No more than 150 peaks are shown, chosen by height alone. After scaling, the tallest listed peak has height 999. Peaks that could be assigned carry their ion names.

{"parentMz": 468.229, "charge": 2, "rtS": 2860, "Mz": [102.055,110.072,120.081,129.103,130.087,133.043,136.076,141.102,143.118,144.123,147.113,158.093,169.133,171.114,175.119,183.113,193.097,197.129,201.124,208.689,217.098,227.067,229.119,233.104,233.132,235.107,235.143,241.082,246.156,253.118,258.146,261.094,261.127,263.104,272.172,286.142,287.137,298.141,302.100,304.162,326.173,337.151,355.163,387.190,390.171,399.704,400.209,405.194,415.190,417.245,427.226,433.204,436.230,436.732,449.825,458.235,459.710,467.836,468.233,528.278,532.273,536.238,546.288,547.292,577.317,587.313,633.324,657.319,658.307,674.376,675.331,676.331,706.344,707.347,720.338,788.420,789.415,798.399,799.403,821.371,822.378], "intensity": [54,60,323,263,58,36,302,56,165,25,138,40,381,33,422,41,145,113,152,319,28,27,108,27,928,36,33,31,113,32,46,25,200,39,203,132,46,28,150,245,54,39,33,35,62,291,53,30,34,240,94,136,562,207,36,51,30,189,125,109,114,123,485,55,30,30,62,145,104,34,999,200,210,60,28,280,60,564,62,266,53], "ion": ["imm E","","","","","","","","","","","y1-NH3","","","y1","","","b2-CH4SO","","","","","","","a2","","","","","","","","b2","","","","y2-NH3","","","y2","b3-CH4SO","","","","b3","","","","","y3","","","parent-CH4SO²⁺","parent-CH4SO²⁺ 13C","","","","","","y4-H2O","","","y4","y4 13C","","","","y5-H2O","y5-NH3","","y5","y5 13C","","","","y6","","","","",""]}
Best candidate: M(ox)LEEIER 99%
Formula: C38H66N10O15S; Calculated monoisotopic mass: 934.4430 Da; Explained intensity: 46%; Bonds covered: 6 of 6; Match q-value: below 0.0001; Observed mass: 934.443 Da; Order not fixed by the main ion series: none

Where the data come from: Derived from Arabidopsis thaliana. The sample: strain: Columbia-0; genotype: wild type. The enzyme used for digestion was trypsin. The mass spectrometer used was Q Exactive HF, with HCD as the fragmentation method.